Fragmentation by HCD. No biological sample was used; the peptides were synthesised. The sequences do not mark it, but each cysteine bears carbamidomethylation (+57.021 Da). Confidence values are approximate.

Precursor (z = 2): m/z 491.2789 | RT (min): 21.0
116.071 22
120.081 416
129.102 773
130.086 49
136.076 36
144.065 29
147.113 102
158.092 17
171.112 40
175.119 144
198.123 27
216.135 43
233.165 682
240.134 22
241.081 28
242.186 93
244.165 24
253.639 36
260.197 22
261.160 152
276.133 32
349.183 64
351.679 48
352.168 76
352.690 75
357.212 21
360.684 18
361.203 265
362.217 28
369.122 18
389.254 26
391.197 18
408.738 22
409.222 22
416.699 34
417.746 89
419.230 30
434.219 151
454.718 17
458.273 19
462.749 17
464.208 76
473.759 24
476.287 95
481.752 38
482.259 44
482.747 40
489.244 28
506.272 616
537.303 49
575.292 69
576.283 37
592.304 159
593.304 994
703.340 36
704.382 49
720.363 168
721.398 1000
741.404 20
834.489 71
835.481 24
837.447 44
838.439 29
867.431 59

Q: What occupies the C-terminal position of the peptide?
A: Residue: arginine (R).

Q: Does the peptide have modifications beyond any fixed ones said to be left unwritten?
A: No reportable modification.

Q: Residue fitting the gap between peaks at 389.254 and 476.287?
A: A difference of 87.033 is observed; it matches serine (S), residue mass 87.032.

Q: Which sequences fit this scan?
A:
- FLKSPAYR - 0.99

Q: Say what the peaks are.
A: 120.081 imm F | 136.076 imm Y | 158.092 y1-NH3 | 175.119 y1 | 198.123 internal-KS-H2O | 216.135 internal-KS | 233.165 a2 | 242.186 internal-LK | 253.639 y4^2 | 261.160 b2 | 352.690 y6-NH3^2 | 361.203 y6^2 | 389.254 b3 | 408.738 y7-H2O^2 | 409.222 y3 | 417.746 y7^2 | 458.273 b4-H2O | 476.287 b4 | 489.244 y4-NH3 | 506.272 y4 | 575.292 y5-H2O | 576.283 y5-NH3 | 593.304 y5 | 721.398 y6 | 834.489 y7

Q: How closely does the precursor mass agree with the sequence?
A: Calculated m/z: 491.2795; error: -1.1 ppm.

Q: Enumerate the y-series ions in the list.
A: y1, y3, y4, y5, y6 and y7.

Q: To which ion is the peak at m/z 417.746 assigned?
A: That's y7^2 at m/z 417.746, in other words the last 7 residues (LKSPAYR), charge 2+.